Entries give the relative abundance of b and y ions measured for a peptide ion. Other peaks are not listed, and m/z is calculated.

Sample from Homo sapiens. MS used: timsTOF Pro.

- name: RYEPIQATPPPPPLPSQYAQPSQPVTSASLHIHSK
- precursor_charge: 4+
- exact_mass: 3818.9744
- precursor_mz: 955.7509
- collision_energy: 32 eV
  [371.20, 40] [y3]
  [394.21, 52] [b6++]
  [429.73, 77] [b7++]
  [449.21, 51] [b3]
  [480.25, 78] [b8++]
  [484.29, 13] [y4]
  [528.78, 53] [b9++]
  [577.30, 48] [b10++]
  [625.83, 55] [b11++]
  [638.85, 45] [y12++]
  [659.35, 26] [b5]
  [674.36, 55] [b12++]
  [722.88, 100] [b13++]
  [779.42, 45] [b14++]
  [787.41, 21] [b6]
  [794.93, 59] [y15++]
  [821.46, 35] [y7]
  [858.45, 44] [b7]
  [892.50, 34] [y8]
  [894.47, 54] [y17++]
  [959.49, 65] [b8]
  [1083.55, 24] [y20++]
  [1132.08, 32] [y21++]
  [1153.60, 20] [b10]
  [1188.62, 29] [y22++]
  [1276.70, 32] [y12]
  [1285.67, 23] [y24++]
  [1382.72, 62] [y26++]
  [1431.25, 26] [y27++]
  [1557.84, 33] [b14]

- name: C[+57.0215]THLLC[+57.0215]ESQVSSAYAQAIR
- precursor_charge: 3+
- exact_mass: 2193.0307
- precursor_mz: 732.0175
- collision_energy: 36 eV
  [359.24, 54] [y3]
  [361.20, 65] [y6++]
  [399.14, 56] [b3]
  [457.70, 60] [b7++]
  [483.75, 29] [y9++]
  [487.30, 100] [y4]
  [501.21, 75] [b8++]
  [512.23, 90] [b4]
  [558.34, 49] [y5]
  [565.24, 82] [b9++]
  [614.78, 65] [b10++]
  [625.31, 17] [b5]
  [721.40, 52] [y6]
  [785.34, 96] [b6]
  [785.37, 65] [y14++]
  [792.44, 31] [y7]
  [879.47, 52] [y8]
  [966.50, 43] [y9]
  [1001.42, 40] [b8]
  [1065.57, 50] [y10]
  [1129.48, 35] [b9]

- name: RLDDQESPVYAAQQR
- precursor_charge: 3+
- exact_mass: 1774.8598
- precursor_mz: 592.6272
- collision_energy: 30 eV
  [287.16, 32] [y5++]
  [385.22, 11] [b3]
  [422.69, 26] [b7++]
  [431.24, 28] [y3]
  [466.75, 28] [y8++]
  [471.22, 28] [b8++]
  [500.25, 50] [b4]
  [502.27, 53] [y4]
  [573.31, 50] [y5]
  [602.29, 18] [b10++]
  [628.30, 81] [b5]
  [736.37, 100] [y6]
  [737.35, 28] [b13++]
  [757.35, 30] [b6]
  [835.44, 8] [y7]
  [844.38, 26] [b7]
  [932.49, 10] [y8]
  [1019.53, 10] [y9]
  [1040.50, 15] [b9]
  [1148.57, 5] [y10]
  [1203.56, 13] [b10]
  [1345.64, 10] [b12]

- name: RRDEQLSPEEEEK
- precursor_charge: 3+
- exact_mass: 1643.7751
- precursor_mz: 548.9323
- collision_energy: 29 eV
  [343.17, 100] [b5++]
  [399.71, 72] [b6++]
  [428.24, 59] [b3]
  [443.23, 73] [b7++]
  [556.28, 67] [b9++]
  [620.80, 39] [b10++]
  [663.28, 48] [y5]
  [685.32, 55] [b11++]
  [685.34, 27] [b5]
  [744.84, 31] [y12++]
  [749.84, 48] [b12++]
  [760.34, 23] [y6]
  [847.37, 41] [y7]
  [960.45, 21] [y8]

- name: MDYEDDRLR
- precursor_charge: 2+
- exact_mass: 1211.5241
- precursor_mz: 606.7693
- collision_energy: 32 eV
  [247.07, 77] [b2]
  [288.20, 100] [y2]
  [410.14, 45] [b3]
  [444.30, 75] [y3]
  [559.33, 81] [y4]
  [654.21, 51] [b5]
  [674.36, 98] [y5]
  [769.23, 75] [b6]
  [803.40, 97] [y6]
  [925.34, 61] [b7]
  [966.46, 39] [y7]
  [1038.42, 26] [b8]
  [1081.49, 35] [y8]

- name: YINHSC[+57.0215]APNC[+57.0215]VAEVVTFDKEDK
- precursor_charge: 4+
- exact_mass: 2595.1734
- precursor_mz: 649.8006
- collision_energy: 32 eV
  [277.15, 41] [b2]
  [391.18, 69] [y3]
  [391.19, 64] [y6++]
  [391.20, 18] [b3]
  [423.68, 79] [b7++]
  [441.71, 58] [y7++]
  [472.21, 18] [b8++]
  [491.25, 82] [y8++]
  [519.28, 74] [y4]
  [528.26, 59] [b4]
  [605.30, 84] [y10++]
  [609.24, 100] [b10++]
  [615.29, 74] [b5]
  [634.30, 74] [y5]
  [640.82, 67] [y11++]
  [658.78, 68] [b11++]
  [690.36, 61] [y12++]
  [694.30, 57] [b12++]
  [770.37, 53] [y13++]
  [775.32, 36] [b6]
  [781.37, 54] [y6]
  [846.36, 68] [b7]
  [875.92, 57] [y15++]
  [882.42, 71] [y7]
  [943.41, 57] [b8]
  [981.49, 9] [y8]
  [1057.45, 8] [b9]
  [1209.60, 52] [y10]
  [1217.48, 18] [b10]
  [1280.64, 31] [y11]

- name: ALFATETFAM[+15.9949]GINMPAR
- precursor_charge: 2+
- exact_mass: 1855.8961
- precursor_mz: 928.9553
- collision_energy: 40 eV
  [343.21, 19] [y3]
  [403.23, 100] [b4]
  [474.25, 18] [y4]
  [588.29, 99] [y5]
  [633.32, 73] [b6]
  [701.38, 43] [y6]
  [734.37, 48] [b7]
  [881.44, 41] [b8]
  [952.48, 61] [b9]
  [976.47, 72] [y9]
  [1123.54, 50] [y10]

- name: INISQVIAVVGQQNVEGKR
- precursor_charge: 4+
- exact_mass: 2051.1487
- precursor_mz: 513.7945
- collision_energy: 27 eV
  [428.25, 100] [b4]
  [508.27, 92] [y9++]
  [556.31, 18] [b5]
  [588.35, 70] [y5]
  [830.45, 54] [y7]
  [1015.53, 20] [y9]

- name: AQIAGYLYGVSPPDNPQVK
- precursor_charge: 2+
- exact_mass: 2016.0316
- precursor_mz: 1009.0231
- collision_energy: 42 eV
  [200.10, 41] [b2]
  [313.19, 40] [b3]
  [384.22, 45] [b4]
  [441.25, 38] [b5]
  [471.29, 35] [y4]
  [585.34, 29] [y5]
  [604.31, 76] [b6]
  [700.36, 38] [y6]
  [717.39, 71] [b7]
  [797.42, 35] [y7]
  [880.46, 56] [b8]
  [894.47, 100] [y8]
  [937.48, 36] [b9]
  [981.50, 73] [y9]
  [1036.55, 42] [b10]
  [1080.57, 31] [y10]
  [1123.58, 26] [b11]
  [1137.59, 24] [y11]
  [1300.65, 22] [y12]
  [1413.74, 23] [y13]
  [1546.75, 41] [b15]